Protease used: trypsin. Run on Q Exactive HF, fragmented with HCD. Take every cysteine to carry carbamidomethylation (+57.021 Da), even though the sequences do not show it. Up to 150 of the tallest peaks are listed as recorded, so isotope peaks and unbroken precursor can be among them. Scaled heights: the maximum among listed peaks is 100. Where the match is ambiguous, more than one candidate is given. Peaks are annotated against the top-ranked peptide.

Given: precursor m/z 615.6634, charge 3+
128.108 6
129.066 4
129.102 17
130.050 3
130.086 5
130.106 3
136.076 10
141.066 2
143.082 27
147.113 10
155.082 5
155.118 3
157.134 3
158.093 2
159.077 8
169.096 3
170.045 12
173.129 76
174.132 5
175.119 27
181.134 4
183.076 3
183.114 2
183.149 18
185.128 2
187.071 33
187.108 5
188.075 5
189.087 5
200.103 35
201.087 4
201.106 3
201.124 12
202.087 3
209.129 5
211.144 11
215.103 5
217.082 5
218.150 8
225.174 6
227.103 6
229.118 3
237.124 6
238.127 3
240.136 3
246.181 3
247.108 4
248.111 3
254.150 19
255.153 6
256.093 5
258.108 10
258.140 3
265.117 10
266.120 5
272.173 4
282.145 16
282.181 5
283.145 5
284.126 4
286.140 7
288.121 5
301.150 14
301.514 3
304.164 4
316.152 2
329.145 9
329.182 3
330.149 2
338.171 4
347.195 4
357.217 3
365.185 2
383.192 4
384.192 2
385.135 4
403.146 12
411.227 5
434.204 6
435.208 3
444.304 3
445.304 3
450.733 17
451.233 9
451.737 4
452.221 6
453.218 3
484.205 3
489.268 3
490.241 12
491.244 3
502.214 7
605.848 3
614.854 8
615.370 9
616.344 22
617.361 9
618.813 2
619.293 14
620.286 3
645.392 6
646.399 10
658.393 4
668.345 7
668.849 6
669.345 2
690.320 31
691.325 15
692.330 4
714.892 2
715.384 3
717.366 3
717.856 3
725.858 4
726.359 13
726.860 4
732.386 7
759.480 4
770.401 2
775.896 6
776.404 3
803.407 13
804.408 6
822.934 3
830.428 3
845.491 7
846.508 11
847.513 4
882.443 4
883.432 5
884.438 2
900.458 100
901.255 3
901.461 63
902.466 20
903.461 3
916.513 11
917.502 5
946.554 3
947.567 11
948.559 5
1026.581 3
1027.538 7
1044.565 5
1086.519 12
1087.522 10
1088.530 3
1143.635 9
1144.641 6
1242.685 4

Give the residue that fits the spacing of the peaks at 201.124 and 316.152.
The distance between the peaks is 115.028, which fits the residue mass of aspartate (D), 115.027.

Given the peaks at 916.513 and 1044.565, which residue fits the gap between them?
Observed difference: 128.052. Matching residue: glutamine (Q). Residue mass: 128.059.

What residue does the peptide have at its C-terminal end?
K, that is, lysine.

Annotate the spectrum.
| m/z | ion |
|---|---|
| 129.102 | y1-H2O |
| 130.086 | y1-NH3 |
| 130.106 | y1-H2O 13C |
| 147.113 | y1 |
| 173.129 | a2 |
| 174.132 | a2 13C |
| 183.114 | b2-H2O |
| 201.124 | b2 |
| 246.181 | y2 |
| 316.152 | b3 |
| 357.217 | y3-NH3 |
| 489.268 | y4 |
| 617.361 | y5 |
| 714.892 | y13 2+ |
| 732.386 | y6 |
| 822.934 | y15 2+ |
| 916.513 | y8 |
| 1027.538 | y9-NH3 |
| 1044.565 | y9 |
| 1143.635 | y10 |
| 1144.641 | y10 13C |

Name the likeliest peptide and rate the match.
TVDTGEVVQAIDKDQVK (prob. 0.90)